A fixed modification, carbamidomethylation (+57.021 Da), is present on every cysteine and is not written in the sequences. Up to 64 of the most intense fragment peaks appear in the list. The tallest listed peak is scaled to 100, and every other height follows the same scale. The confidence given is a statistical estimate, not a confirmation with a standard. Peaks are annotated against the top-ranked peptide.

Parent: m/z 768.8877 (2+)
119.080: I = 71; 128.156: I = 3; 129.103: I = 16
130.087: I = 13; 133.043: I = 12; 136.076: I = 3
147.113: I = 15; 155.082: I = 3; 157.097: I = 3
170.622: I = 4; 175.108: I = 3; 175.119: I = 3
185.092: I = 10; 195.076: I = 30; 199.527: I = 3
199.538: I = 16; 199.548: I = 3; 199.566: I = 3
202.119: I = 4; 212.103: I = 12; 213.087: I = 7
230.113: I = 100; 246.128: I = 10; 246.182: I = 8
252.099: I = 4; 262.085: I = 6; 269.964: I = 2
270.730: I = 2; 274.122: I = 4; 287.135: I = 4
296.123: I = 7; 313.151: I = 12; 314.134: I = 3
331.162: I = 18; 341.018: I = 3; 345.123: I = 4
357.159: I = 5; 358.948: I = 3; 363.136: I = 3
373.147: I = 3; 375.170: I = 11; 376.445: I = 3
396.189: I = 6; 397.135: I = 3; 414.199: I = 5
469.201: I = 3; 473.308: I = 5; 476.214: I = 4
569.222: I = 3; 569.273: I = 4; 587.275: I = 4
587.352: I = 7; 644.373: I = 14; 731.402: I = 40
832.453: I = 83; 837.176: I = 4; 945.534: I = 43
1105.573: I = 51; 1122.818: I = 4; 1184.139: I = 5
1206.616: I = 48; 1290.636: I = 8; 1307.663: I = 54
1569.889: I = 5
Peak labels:
147.11  y1
246.18  y2
473.31  y4
587.35  y5
644.37  y6
731.40  y7
832.45  y8
945.53  y9
1105.57  y10
1206.62  y11
1307.66  y12
230.11  b2
331.16  b3
129.10  y1-H2O
130.09  y1-NH3
1290.64  y12-NH3
212.10  b2-H2O
213.09  b2-NH3
313.15  b3-H2O
314.13  b3-NH3
414.20  b4-H2O
202.12  a2
246.13  CL-CO internal
262.09  TC internal
274.12  CL internal
345.12  TTC-H2O internal
357.16  TCL-H2O internal
363.14  TTC internal
373.15  SGNN internal
375.17  TCL internal
133.04  imm. C(cam)
Proposed sequence: TQTTCLTSGNNLVK
Estimated probability: 99%
Modified residues: only the fixed ones; Formula: C62H109N19O24S; Mass error: -0.3 ppm; Intensity explained: 73%; Backbone bonds with an ion: 11 of 13; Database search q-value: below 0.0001; Protein match: cGMP-dependent protein kinase 1 (cGK1, E7BBH9); Protein positions: 25-38; Precursor neutral mass: 1535.761 Da

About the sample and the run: Sample source (organism): Schistosoma mansoni. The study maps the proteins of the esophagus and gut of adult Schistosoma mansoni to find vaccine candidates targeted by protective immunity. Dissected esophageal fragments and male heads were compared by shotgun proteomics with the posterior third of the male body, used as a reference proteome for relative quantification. Proteins were cut into peptides with trypsin.